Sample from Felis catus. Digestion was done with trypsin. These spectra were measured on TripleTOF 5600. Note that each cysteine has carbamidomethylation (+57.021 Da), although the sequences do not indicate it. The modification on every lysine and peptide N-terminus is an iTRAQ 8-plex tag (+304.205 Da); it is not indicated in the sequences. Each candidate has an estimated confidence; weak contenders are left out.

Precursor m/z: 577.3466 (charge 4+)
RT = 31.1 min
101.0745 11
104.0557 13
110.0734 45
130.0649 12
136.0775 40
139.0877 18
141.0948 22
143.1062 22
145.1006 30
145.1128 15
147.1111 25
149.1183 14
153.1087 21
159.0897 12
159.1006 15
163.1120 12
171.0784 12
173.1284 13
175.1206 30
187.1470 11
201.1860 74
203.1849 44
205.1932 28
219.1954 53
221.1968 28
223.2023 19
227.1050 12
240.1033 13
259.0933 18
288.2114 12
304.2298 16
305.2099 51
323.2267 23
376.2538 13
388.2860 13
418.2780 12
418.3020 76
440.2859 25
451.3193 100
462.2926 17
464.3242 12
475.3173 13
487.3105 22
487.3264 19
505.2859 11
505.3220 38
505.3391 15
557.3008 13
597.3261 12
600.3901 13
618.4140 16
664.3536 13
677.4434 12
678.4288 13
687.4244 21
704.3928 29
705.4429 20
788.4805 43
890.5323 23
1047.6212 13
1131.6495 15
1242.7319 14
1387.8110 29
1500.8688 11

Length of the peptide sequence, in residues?
Residues: 15.

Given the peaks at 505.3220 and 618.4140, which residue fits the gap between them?
Spacing 113.0920 -> leucine or isoleucine (L/I), residue mass 113.0841.

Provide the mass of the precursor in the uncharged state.
Applying (m/z − 1.00728) × 4 yields 2305.357 Da.

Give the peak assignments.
{"451.32": "y1", "890.53": "y5", "1387.81": "y9", "1500.87": "y10", "418.30": "b1", "505.32": "b2", "618.41": "b3", "705.44": "b4", "1047.62": "b7", "1242.73": "y8-NH3", "487.31": "b2-H2O", "687.42": "b4-H2O", "788.48": "b5-H2O", "677.44": "a4", "305.21": "tag ion"}

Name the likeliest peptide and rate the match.
ISLSTLQQQLGRPEK
Reliability: 99%

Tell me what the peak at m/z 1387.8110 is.
The ion at m/z 1387.8110 is y9, corresponding to the last 9 residues (QQQLGRPEK), charge 1+.

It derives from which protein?
General transcription factor IIIC subunit 3 (GTF3C3, A0ABI7ZZ40), residues 501 to 515.

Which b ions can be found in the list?
b1, b2, b3, b4 and b7.

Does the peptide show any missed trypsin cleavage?
Count: 0.